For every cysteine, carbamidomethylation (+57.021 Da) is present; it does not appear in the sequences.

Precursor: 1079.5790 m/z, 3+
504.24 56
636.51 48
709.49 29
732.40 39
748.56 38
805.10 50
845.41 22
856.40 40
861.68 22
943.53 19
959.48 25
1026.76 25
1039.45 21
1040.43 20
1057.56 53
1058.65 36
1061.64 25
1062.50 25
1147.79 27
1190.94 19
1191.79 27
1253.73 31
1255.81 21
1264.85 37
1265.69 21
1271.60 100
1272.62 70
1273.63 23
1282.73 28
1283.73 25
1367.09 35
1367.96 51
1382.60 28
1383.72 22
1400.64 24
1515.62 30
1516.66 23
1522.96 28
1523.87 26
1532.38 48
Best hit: VLLAQALFSNPDILLLDEPTNNLDIDTIR, 90%
PTMs: none
Theoretical neutral mass: 3235.7340 Da
Error: -5.8 ppm
Intensity explained: 70%
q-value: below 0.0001
Order not shown by the fragments: V1-L7, P11-L14, P19-N21, D24-I25, D26-R29
Interpreted peaks: y4 at 504.24, y11^2 at 636.51, b7 at 709.49, y6 at 732.40, b14^2 at 748.56, b15^2 at 805.10, y7 at 845.41, b8 at 856.40, b16^2 at 861.68, b9 at 943.53, y8 at 959.48, b10-H2O at 1039.45, b10 at 1057.56, b10 13C at 1058.65, y20^2 at 1147.79, y21^2 at 1190.94, y22-H2O^2 at 1255.81, y22^2 at 1264.85, y11 at 1271.60, y11 13C at 1272.62, b25^2 at 1367.09, b13 or y12-H2O at 1382.60, y12 at 1400.64, y13 at 1515.62, y13 13C at 1516.66, b28-H2O^2 at 1522.96

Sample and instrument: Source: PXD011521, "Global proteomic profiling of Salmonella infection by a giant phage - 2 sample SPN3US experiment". Protease used: trypsin. The instrument used was LTQ Orbitrap Velos. The fragment scans are low resolution (about ±0.5 m/z).